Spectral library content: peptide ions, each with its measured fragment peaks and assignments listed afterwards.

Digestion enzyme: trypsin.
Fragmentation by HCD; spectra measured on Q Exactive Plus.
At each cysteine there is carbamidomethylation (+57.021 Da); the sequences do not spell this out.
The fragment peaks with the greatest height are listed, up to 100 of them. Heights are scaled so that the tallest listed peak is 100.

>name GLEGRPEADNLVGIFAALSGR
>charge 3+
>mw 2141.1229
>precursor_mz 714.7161
peak_mz,I,annotation
157.133,16,AL-CO internal
158.092,36,y1-NH3
159.077,16,
159.091,37,
167.082,15,
169.133,16,
171.112,36,b2
175.119,100,y1
183.149,14,
185.130,13,AL internal
185.165,26,
195.075,13,
197.128,19,
197.955,14,
201.123,30,LS internal
211.145,23,
211.180,33,
215.114,25,y2-NH3
219.112,26,FA internal
223.107,13,
225.160,17,
227.972,14,
232.140,26,y2
243.617,13,
244.165,16,
253.091,13,
271.216,15,
290.149,17,FAA internal
300.156,16,b3
319.172,20,y3
426.420,21,
432.255,72,y4
462.836,16,
466.545,18,
503.292,72,y5
559.576,17,
574.335,36,y6
721.398,77,y7
891.498,95,y9
1278.180,22,
1795.873,28,
$$$$
Certainty: high

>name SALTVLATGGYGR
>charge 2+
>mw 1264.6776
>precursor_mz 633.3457
peak_mz,I,annotation
92.860,24,
101.071,6,
102.055,13,
107.967,13,
110.071,40,
113.924,6,
115.086,8,
116.070,7,
120.081,56,
124.638,5,
127.086,7,
129.066,8,
129.102,37,
130.064,10,
130.085,6,
131.081,24,a2
136.075,37,Y immonium
138.332,6,
145.096,6,AT-CO internal
147.112,5,
155.081,8,AT-H2O internal
158.092,12,y1-NH3
159.076,47,b2
159.091,24,
169.133,7,
173.092,7,AT internal
173.128,34,TV-CO internal
175.118,56,y1
176.171,6,
183.111,6,TV-H2O internal
187.143,8,LT-CO internal
197.128,28,LT-H2O internal
199.107,10,
201.123,13,TV internal
203.941,7,
204.133,9,
215.112,7,y2-NH3
215.138,9,LT internal
232.141,7,y2
234.144,11,
254.149,6,b3-H2O
268.164,11,
272.159,13,b3
323.171,9,
355.196,60,b4-H2O
373.204,10,b4
454.262,12,b5-H2O
457.755,6,
509.246,28,y5
610.293,26,y6
681.330,77,y7
794.413,100,y8
798.480,8,
893.482,35,y9
994.516,23,
1088.982,7,
1204.548,7,
$$$$
Certainty: high